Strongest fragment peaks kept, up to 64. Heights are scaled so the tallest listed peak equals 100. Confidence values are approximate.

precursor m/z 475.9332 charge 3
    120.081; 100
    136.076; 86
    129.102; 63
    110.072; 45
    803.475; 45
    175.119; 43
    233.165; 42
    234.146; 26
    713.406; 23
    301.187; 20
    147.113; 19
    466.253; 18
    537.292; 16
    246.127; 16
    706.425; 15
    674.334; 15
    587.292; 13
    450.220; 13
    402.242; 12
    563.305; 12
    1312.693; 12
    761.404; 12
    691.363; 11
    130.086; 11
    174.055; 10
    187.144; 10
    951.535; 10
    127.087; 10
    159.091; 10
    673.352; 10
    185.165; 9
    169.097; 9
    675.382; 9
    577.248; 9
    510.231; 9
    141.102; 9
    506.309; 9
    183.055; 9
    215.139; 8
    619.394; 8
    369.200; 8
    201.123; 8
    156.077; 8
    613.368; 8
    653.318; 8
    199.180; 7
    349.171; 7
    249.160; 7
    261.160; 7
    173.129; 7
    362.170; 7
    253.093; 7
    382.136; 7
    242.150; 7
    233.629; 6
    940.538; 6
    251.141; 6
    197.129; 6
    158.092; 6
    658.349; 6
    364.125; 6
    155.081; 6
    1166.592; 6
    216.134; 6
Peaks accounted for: 175.119 (y1 +R); 506.309 (y4 +AFL); 619.394 (y5 +L); 706.425 (y6 +S); 803.475 (y7 +P); 402.242 (y7²⁺); 940.538 (y8 +H); 1312.693 (y11 +KED); 158.092 (y1-NH3); 1166.592 (y10-H2O); 364.125 (internal EDH-H2O); 382.136 (internal EDH); 510.231 (internal KEDH); 110.072 (immonium H); 120.081 (immonium F)
First choice: IKEDHPSLAFLR
Estimated confidence: 99%
Modified residues: none; Intensity explained: 33%; Precursor neutral mass: 1424.778 Da

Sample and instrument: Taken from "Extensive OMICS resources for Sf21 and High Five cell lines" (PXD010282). The study's record names Spodoptera frugiperda and Trichoplusia ni. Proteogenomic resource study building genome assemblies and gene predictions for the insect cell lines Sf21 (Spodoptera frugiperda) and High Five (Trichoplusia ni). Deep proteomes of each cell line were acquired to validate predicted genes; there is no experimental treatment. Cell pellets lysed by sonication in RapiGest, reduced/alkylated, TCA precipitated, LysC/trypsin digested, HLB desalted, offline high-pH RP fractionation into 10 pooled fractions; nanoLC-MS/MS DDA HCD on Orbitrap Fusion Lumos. The sample: strain: Sf21; material: cells; extract: tryptic peptides, high pH reversed-phase prefractionated; method: MaxQuant Andromeda peak list, HCD FTMS. The proteins were cleaved with trypsin. Note that fragments of known charge are reported as if singly charged.